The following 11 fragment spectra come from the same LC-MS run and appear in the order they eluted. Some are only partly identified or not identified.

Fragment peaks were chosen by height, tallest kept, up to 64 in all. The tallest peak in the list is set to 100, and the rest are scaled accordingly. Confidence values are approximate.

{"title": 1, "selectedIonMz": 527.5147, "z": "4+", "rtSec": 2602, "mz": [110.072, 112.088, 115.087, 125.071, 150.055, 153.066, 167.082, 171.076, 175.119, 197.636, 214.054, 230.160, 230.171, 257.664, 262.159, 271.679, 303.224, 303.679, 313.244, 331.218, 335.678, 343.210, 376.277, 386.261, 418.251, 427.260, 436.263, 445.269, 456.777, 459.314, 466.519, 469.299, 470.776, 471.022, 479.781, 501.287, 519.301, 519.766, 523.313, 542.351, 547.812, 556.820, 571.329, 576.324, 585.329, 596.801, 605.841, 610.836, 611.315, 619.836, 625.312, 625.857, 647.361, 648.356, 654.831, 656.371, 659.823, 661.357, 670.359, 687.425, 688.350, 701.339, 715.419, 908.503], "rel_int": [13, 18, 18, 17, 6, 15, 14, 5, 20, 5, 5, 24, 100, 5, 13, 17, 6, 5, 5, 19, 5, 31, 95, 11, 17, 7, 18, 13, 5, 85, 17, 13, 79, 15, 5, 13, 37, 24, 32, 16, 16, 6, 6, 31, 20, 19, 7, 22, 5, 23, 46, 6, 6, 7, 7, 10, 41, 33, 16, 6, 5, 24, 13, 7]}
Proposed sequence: (+229.16)-TSTPVRS(+79.97)PGGSTM(+15.99)M(+15.99)K(+229.16) (confidence 98%)
Modifications: a TMT 6/10/11-plex tag on the N-terminus, phosphorylation on S7, oxidation on M13, oxidation on M14 and a TMT 6/10/11-plex tag on K15
Protein: Paralemmin-1 (Palm, Q9Z0P4)
Location: 151-165
Taxon: Mus musculus
Neutral mass: 2106.030 Da
Peak labels: 112.09: R-NH3 immonium | 230.16: y2-CH4SO++ | 230.17: cleaved tag | 262.16: y2++ | 303.22: a1 | 303.68: y3-CH4SO++ | 331.22: b1 | 335.68: y3++ | 376.28: y1 | 418.25: b2 | 427.26: b6-H2O++ | 436.26: b6++ | 459.31: y2-CH4SO | 470.78: b7-H3PO4++ | 501.29: b3-H2O | 519.30: b3 | 519.77: b7++ | 523.31: y2 | 547.81: b9-H3PO4++ | 576.32: b10-H3PO4++ | 596.80: b9++ | 619.84: b11-H3PO4++ | 625.31: b10++ | 659.82: b11-H2O++ | 687.43: a5 | 715.42: b5

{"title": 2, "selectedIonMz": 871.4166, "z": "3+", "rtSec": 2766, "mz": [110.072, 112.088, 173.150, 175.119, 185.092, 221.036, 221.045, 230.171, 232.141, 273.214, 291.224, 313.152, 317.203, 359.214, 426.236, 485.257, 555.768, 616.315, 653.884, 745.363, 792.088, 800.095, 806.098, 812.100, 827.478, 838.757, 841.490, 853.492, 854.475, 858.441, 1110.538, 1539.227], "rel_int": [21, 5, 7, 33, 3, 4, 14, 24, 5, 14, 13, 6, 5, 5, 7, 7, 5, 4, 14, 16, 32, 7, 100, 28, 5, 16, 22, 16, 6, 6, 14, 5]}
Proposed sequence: (+229.16)-EEQELHDIHS(+79.97)TRS(+79.97)K(+229.16)ER (confidence 40%) or (+229.16)-EEQELHDIHST(+79.97)RS(+79.97)K(+229.16)ER (confidence 25%) or (+229.16)-EEQELHDIHS(+79.97)T(+79.97)RSK(+229.16)ER (confidence 25%)
Protein: Neuronal membrane glycoprotein M6-a (Gpm6a, P35802)
Location: 258-273
Taxon: Mus musculus
Neutral mass: 2611.228 Da
Peak labels for the first candidate: 110.07: H immonium | 112.09: R-NH3 immonium | 175.12: y1 | 230.17: cleaved tag | 359.21: b1 | 555.77: b7++ | 616.32: b3 | 745.36: b4 | 838.76: p-H3PO4+++ | 858.44: b5 | 1110.54: b7

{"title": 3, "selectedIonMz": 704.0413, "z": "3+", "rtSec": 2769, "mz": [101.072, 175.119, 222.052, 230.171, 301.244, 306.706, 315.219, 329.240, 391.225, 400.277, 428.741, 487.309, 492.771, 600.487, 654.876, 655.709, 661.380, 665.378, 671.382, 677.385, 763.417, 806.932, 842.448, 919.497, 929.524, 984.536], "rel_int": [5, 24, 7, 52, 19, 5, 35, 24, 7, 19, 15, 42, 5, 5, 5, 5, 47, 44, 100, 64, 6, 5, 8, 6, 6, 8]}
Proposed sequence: (+229.16)-VASPSQGQVGSSS(+79.97)PK(+229.16)R (confidence 70%) or (+229.16)-VASPSQGQVGS(+79.97)SSPK(+229.16)R (confidence 15%) or (+229.16)-VASPSQGQVGSS(+79.97)SPK(+229.16)R (confidence 15%)
Protein: Plakophilin-4 (Pkp4, Q68FH0)
Location: 324-339
Taxon: Mus musculus
Neutral mass: 2109.102 Da
Peak labels for the first candidate: 101.07: Q immonium | 175.12: y1 | 230.17: cleaved tag | 301.24: a1 | 306.71: y3-NH3++ | 315.22: y3++ | 329.24: b1 | 400.28: b2 | 487.31: b3 | 763.42: y13-H3PO4++ | 806.93: y14-H3PO4++ | 842.45: y15-H3PO4++ | 984.54: b8

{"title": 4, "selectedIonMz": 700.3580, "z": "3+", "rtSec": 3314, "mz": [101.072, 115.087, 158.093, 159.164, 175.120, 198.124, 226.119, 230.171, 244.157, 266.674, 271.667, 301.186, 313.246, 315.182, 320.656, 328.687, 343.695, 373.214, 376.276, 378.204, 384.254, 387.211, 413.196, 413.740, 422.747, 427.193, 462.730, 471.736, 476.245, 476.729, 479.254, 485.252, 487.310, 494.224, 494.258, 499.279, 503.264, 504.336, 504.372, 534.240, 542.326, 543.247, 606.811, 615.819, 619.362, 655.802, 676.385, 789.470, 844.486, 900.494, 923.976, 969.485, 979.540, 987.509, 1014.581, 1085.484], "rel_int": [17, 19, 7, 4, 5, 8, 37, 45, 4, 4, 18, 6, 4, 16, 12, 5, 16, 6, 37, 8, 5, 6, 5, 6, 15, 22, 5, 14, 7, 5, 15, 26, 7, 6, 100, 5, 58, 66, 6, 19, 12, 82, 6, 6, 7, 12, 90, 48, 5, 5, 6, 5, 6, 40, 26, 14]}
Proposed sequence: (+229.16)-RSS(+79.97)SGSVDPQLGDQK(+229.16) (confidence 60%) or (+229.16)-RS(+79.97)SSGSVDPQLGDQK(+229.16) (confidence 35%)
Protein: Voltage-dependent T-type calcium channel subunit alpha-1H (Cacna1h, O88427)
Location: 1102-1116
Taxon: Mus musculus
Neutral mass: 2098.052 Da
Peak labels for the first candidate: 101.07: Q immonium | 198.12: PQ-CO internal | 226.12: PQ internal | 230.17: cleaved tag | 244.16: y2-NH3++ | 271.67: b3-H3PO4++ | 315.18: b4-H3PO4++ | 320.66: b3++ | 343.70: b5-H3PO4++ | 376.28: y1 | 387.21: b6-H3PO4++ | 427.19: b6-H2O++ | 476.73: b7-H2O++ | 487.31: y2-NH3 | 494.26: b8-H3PO4++ | 499.28: y7-NH3++ | 504.34: y2 | 534.24: b8-H2O++ | 542.33: b3-H3PO4 | 543.25: b8++ | 606.81: b10-H3PO4++ | 619.36: y3 | 655.80: b10++ | 676.39: y4 | 789.47: y5 | 900.49: y6-NH3 | 987.51: b8-H3PO4 | 1014.58: y7 | 1085.48: b8

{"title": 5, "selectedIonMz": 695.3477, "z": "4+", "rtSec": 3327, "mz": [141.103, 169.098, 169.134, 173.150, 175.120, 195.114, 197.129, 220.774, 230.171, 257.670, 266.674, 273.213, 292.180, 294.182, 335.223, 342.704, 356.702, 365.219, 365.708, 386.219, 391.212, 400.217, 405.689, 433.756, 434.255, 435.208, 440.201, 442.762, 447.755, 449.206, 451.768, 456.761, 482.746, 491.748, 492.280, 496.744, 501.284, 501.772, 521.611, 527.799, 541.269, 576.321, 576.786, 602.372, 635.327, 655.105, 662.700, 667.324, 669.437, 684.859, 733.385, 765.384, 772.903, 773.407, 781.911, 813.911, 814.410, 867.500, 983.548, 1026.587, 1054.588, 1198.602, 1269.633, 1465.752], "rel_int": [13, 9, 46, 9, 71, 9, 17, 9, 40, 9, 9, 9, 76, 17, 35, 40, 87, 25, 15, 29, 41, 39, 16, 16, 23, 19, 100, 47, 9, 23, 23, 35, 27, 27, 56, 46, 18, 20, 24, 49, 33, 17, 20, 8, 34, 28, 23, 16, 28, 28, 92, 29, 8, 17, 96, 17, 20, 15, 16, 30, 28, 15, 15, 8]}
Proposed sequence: (+229.16)-RQS(+79.97)ESIAAPPVASEDM(+15.99)DK(+229.16)HR (confidence 98%)
Modifications: a TMT 6/10/11-plex tag on the N-terminus, phosphorylation on S3, oxidation on M16 and a TMT 6/10/11-plex tag on K18
Protein: DmX-like protein 2 (Dmxl2, Q8BPN8)
Location: 2392-2411
Taxon: Mus musculus
Neutral mass: 2777.362 Da
Peak labels: 141.10: AP-CO internal | 169.10: AP internal | 169.13: PV-CO internal | 175.12: y1 | 195.11: PP internal | 197.13: PV internal | 230.17: cleaved tag | 257.67: b2++ | 292.18: b3-H3PO4++ | 294.18: PPV internal | 335.22: y3++ | 356.70: b4-H3PO4++ | 365.22: APPV internal | 400.22: b5-H3PO4++ | 405.69: b4++ | 440.20: b5-H2O++ | 449.21: b5++ | 456.76: b6-H3PO4++ | 492.28: b7-H3PO4++ | 496.74: b6-H2O++ | 527.80: b8-H3PO4++ | 541.27: b7++ | 576.32: b9-H3PO4++ | 576.79: b8++ | 635.33: y9-CH4SO++ | 667.32: y9++ | 669.44: y3 | 733.39: y11-CH4SO++ | 765.38: y11++ | 781.91: y12-CH4SO++ | 813.91: y12++ | 814.41: y12++ iso1 | 867.50: y5-CH4SO | 983.55: b7-H3PO4 | 1054.59: b8-H3PO4 | 1198.60: y8-CH4SO

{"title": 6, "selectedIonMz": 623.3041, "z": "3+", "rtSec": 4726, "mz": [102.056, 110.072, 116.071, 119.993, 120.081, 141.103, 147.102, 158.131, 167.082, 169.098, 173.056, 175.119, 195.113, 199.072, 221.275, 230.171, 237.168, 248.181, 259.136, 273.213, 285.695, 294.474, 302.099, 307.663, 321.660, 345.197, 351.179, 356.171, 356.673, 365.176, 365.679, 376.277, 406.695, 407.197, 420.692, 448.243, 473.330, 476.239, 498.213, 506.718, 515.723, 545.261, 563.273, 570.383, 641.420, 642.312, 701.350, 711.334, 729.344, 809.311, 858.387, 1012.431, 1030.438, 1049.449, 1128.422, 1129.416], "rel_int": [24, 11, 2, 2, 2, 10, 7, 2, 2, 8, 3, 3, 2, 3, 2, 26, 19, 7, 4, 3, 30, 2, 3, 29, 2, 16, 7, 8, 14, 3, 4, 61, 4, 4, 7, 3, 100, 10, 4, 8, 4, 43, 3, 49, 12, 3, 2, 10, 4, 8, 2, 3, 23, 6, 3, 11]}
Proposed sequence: (+229.16)-DMS(+79.97)PSEGDVAPPK(+229.16) (confidence 98%)
Modifications: a TMT 6/10/11-plex tag on the N-terminus, phosphorylation on S3 and a TMT 6/10/11-plex tag on K13
Protein: Capping protein inhibiting regulator of actin like (Cracdl, E9Q3M9)
Location: 568-580
Taxon: Mus musculus
Neutral mass: 1866.890 Da
Peak labels: 102.06: E immonium | 141.10: AP-CO internal | 169.10: AP internal | 173.06: GD internal | 195.11: PP internal | 230.17: cleaved tag | 237.17: y2++ | 285.70: y3++ | 302.10: EGD internal | 345.20: b1 | 376.28: y1 | 448.24: a2 | 473.33: y2 | 476.24: b2 | 545.26: b3-H3PO4 | 570.38: y3 | 641.42: y4 | 642.31: b4-H3PO4 | 729.34: b5-H3PO4 | 809.31: b5-H2O | 858.39: b6-H3PO4 | 1030.44: b8-H3PO4 | 1128.42: b8

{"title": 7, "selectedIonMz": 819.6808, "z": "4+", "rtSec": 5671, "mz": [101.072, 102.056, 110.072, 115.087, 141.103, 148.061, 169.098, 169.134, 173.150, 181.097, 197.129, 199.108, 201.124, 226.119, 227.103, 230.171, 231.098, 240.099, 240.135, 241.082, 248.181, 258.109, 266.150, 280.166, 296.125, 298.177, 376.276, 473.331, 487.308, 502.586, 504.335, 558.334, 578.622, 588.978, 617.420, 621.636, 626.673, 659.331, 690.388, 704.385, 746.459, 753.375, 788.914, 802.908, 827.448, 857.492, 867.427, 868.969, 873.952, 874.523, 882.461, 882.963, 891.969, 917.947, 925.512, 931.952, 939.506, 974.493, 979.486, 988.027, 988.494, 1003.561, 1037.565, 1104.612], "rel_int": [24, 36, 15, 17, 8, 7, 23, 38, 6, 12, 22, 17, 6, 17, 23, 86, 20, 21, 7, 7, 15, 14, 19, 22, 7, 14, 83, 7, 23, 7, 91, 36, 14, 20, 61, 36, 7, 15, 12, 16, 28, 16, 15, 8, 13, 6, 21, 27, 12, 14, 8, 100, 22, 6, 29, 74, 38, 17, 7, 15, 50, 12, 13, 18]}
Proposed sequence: (+229.16)-K(+229.16)SERSS(+79.97)YEVEELPVTEQELQK(+229.16) (confidence 50%) or (+229.16)-K(+229.16)SERS(+79.97)SYEVEELPVTEQELQK(+229.16) (confidence 30%) or (+229.16)-K(+229.16)S(+79.97)ERSSYEVEELPVTEQELQK(+229.16) (confidence 15%)
Protein: Vacuolar protein sorting 13D (Vps13d, B1ART2)
Location: 3799-3819
Taxon: Mus musculus
Neutral mass: 3274.694 Da
Peak labels for the first candidate: 101.07: Q immonium | 102.06: E immonium | 169.13: PV-CO internal | 197.13: PV internal | 201.12: VT internal | 230.17: cleaved tag | 231.10: TE internal | 240.10: EQ-H2O internal | 258.11: EQ internal | 280.17: PVT-H2O internal | 298.18: PVT internal | 376.28: y1 | 487.31: y2-NH3 | 502.59: b8+++ | 504.34: y2 | 558.33: b6-H3PO4++ | 578.62: b10+++ | 617.42: y3 | 621.64: b11+++ | 659.33: b12+++ | 704.39: b8-H3PO4++ | 746.46: y4 | 753.38: b8++ | 802.91: b9++ | 827.45: y12-H2O++ | 857.49: y5-NH3 | 867.43: b10++ | 874.52: y5 | 882.96: b11-H3PO4++ | 931.95: b11++ | 939.51: b12-H3PO4++ | 979.49: b12-H2O++ | 988.03: b13-H3PO4++ | 988.49: b12++ | 1003.56: y6 | 1037.57: b14-H3PO4++ | 1104.61: y7

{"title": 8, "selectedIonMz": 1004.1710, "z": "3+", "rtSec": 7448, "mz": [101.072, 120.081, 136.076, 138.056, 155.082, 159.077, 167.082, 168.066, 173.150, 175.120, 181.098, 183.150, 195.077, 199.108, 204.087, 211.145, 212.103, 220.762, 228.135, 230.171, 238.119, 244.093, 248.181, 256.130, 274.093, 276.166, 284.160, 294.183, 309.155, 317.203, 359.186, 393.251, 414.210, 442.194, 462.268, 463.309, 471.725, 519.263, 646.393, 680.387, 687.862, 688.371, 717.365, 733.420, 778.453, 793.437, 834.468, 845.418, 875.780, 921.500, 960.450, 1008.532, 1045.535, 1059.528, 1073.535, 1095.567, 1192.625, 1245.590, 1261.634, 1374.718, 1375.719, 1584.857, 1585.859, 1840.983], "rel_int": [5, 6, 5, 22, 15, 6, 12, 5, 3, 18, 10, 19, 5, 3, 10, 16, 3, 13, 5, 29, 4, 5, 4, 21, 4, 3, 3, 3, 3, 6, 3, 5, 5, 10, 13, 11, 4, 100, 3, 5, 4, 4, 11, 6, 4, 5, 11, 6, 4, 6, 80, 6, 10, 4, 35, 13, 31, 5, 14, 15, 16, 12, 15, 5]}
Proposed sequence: (+229.16)-SSDPTQDLPGTPLLS(+79.97)PSSSTSALSVTR (confidence 99%)
Modifications: a TMT 6/10/11-plex tag on the N-terminus and phosphorylation on S15
Protein: Protein TANC1 (Tanc1, Q0VGY8)
Location: 448-474
Taxon: Mus musculus
Neutral mass: 3009.491 Da
Peak labels: 101.07: Q immonium | 155.08: PG internal | 159.08: GT internal | 175.12: y1 | 181.10: PT-H2O internal | 183.15: LP-CO internal | 199.11: PT internal | 211.15: LP internal | 230.17: cleaved tag | 238.12: PGT-H2O internal | 244.09: QD internal | 256.13: PGT internal | 276.17: y2 | 317.20: b1 | 442.19: DPTQ internal | 462.27: y4 | 519.26: b3 | 646.39: y6 | 687.86: y14-H3PO4++ | 717.37: b5 | 733.42: y7 | 834.47: y8 | 845.42: b6 | 921.50: y9 | 960.45: b7 | 1008.53: y10 | 1045.54: a8 | 1073.54: b8 | 1095.57: y11 | 1192.63: y12 | 1261.63: y13-H3PO4 | 1374.72: y14-H3PO4 | 1375.72: y14-H3PO4 iso1 | 1584.86: y16-H3PO4 | 1585.86: y16-H3PO4 iso1

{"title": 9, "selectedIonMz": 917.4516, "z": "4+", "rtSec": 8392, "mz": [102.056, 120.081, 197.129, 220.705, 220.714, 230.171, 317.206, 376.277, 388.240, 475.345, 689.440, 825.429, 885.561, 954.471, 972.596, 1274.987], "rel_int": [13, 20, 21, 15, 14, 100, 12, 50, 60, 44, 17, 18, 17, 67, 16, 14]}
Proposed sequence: (+229.16)-SAPPAGDEPLAETESES(+79.97)EAELAGFSPVVDVK(+229.16) (confidence 30%) or (+229.16)-SAPPAGDEPLAETES(+79.97)ESEAELAGFSPVVDVK(+229.16) (confidence 30%) or (+229.16)-SAPPAGDEPLAET(+79.97)ESESEAELAGFSPVVDVK(+229.16) (confidence 20%) or (+229.16)-SAPPAGDEPLAETESESEAELAGFS(+79.97)PVVDVK(+229.16) (confidence 5%)
Protein: Reticulophagy regulator 2 (Retreg2, Q6NS82)
Location: 262-292
Taxon: Mus musculus
Neutral mass: 3665.777 Da
Peak labels for the first candidate: 102.06: E immonium | 120.08: F immonium | 197.13: PV internal | 230.17: cleaved tag | 317.21: b1 | 376.28: y1 | 388.24: b2 | 475.35: y2 | 689.44: y4 | 825.43: b7 | 885.56: y6 | 954.47: b8 | 972.60: y7

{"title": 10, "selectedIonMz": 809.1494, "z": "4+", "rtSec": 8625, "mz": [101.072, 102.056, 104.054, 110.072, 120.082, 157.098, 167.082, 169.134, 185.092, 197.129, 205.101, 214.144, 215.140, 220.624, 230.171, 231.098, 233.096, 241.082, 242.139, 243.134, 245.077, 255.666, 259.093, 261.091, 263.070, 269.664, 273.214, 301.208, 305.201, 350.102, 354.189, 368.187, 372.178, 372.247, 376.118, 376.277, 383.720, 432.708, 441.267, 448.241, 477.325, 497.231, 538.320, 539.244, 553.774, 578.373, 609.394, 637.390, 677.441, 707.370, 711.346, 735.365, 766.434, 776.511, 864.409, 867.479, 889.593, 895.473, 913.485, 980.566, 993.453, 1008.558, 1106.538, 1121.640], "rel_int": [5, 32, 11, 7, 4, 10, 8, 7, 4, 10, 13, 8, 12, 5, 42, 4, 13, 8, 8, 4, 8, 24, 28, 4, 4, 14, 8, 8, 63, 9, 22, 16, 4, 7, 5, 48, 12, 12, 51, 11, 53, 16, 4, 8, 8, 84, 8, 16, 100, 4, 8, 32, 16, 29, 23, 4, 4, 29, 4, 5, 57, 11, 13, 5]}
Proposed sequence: (+229.16)-AAS(+79.97)PVEELLTMEDEGNSDM(+15.99)LVVTTK(+229.16) (confidence 60%) or (+229.16)-AAS(+79.97)PVEELLTM(+15.99)EDEGNSDMLVVTTK(+229.16) (confidence 40%)
Protein: Tax1-binding protein 1 homolog (Tax1bp1, Q3UKC1)
Location: 122-146
Taxon: Mus musculus
Neutral mass: 3232.568 Da
Peak labels for the first candidate: 102.06: E immonium | 104.05: M immonium | 169.13: PV-CO internal | 197.13: PV internal | 205.10: TM-CO internal | 215.14: LT internal | 230.17: cleaved tag | 231.10: EE-CO internal | 233.10: TM internal | 241.08: EE-H2O internal | 243.13: EL internal | 245.08: ED internal | 259.09: EE internal | 261.09: ME internal | 263.07: DM(+15.99) internal | 273.21: a1 | 301.21: b1 | 350.10: SDM(+15.99) internal | 372.18: EEL internal | 372.25: b2 | 376.12: MED internal | 376.28: y1 | 441.27: b3-H3PO4 | 477.33: y2 | 538.32: b4-H3PO4 | 539.24: b3 | 578.37: y3 | 637.39: b5-H3PO4 | 677.44: y4 | 707.37: a5 | 735.37: b5 | 766.43: b6-H3PO4 | 776.51: y5 | 864.41: b6 | 889.59: y6 | 895.47: b7-H3PO4 | 993.45: b7 | 1008.56: b8-H3PO4 | 1106.54: b8 | 1121.64: b9-H3PO4

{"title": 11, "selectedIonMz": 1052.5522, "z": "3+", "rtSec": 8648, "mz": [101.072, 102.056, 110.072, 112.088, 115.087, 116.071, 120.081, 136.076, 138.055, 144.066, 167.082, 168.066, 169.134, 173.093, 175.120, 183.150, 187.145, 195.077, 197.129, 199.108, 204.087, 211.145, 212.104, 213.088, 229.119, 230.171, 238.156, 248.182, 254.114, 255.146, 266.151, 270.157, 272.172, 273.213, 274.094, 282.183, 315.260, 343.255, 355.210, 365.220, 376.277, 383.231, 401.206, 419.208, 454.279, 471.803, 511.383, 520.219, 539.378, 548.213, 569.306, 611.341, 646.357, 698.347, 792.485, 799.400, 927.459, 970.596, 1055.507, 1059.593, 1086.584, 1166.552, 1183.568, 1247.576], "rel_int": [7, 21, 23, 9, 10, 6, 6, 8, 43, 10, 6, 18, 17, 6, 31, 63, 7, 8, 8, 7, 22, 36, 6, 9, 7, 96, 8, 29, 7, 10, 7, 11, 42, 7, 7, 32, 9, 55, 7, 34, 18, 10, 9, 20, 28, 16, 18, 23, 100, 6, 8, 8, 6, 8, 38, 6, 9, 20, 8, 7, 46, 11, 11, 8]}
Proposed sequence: (+229.16)-IPVPSS(+79.97)PVPIATIDLVQQQTEDVM(+15.99)PR (confidence 60%) or (+229.16)-IPVPS(+79.97)SPVPIATIDLVQQQTEDVM(+15.99)PR (confidence 30%)
Protein: Major facilitator superfamily domain-containing protein 6 (Mfsd6, Q8CBH5)
Location: 642-667
Taxon: Mus musculus
Neutral mass: 3154.635 Da
Peak labels for the first candidate: 101.07: Q immonium | 102.06: E immonium | 112.09: R-NH3 immonium | 175.12: y1 | 230.17: cleaved tag | 255.15: y2-NH3 | 272.17: y2 | 282.18: PIA internal | 315.26: a1 | 343.26: b1 | 355.21: y3-CH4SO | 383.23: PIAT internal | 401.21: ATID internal | 419.21: y3 | 454.28: y4-CH4SO | 511.38: a3 | 539.38: b3 | 548.21: PVPSS(+79.97) internal | 569.31: y5-CH4SO | 611.34: PIATID internal | 698.35: y6-CH4SO | 792.49: b6-H3PO4 | 799.40: y7-CH4SO | 927.46: y8-CH4SO | 1086.58: b8 | 1183.57: y10-CH4SO | 1247.58: y10

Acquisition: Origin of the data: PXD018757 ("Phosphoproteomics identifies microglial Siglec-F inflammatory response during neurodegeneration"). Organism of origin: Mus musculus. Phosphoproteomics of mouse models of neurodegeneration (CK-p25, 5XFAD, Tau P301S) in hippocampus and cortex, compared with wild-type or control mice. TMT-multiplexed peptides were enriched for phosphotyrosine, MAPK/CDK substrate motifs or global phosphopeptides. Sample conditions: method: TMT labelled, phosphopeptide enrichment, LC-MS/MS. Proteolytic enzyme: trypsin. Fragmentation | HCD.